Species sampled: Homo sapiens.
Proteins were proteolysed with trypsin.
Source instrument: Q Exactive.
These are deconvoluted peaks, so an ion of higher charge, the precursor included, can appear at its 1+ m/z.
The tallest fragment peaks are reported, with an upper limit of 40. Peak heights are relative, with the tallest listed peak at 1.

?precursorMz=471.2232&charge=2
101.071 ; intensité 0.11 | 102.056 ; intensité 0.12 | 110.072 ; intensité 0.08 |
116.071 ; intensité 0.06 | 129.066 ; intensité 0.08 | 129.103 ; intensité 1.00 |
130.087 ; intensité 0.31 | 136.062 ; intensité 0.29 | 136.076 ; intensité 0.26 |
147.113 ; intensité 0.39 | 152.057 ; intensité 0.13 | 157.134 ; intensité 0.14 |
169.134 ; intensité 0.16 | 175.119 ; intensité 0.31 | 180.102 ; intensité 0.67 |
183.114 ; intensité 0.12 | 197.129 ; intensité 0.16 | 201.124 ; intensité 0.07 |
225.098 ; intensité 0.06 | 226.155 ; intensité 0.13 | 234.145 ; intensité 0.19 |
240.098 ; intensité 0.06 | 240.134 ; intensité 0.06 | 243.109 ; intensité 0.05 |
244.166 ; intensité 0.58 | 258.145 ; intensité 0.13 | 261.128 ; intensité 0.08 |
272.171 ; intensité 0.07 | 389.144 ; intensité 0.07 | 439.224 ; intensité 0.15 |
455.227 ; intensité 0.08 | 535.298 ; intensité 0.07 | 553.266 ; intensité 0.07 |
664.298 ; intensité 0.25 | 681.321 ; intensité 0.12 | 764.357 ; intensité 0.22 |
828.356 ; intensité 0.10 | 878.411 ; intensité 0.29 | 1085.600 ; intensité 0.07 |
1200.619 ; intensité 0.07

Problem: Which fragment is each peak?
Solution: {"147.113": "y1 +K", "439.224": "y3 +YE", "553.266": "y4 +N", "681.321": "y5 +Q", "828.356": "y6 +M[Oxidation]", "261.128": "b2 +LM[Oxidation]", "129.103": "y1-H2O", "130.087": "y1-NH3", "258.145": "y2-H2O", "664.298": "y5-NH3", "764.357": "y6-CH4SO", "197.129": "b2-CH4SO", "101.071": "imm Q", "102.056": "imm E", "136.076": "imm Y"}

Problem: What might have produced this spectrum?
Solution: LM[Oxidation]QNYEK
Assignment confidence: high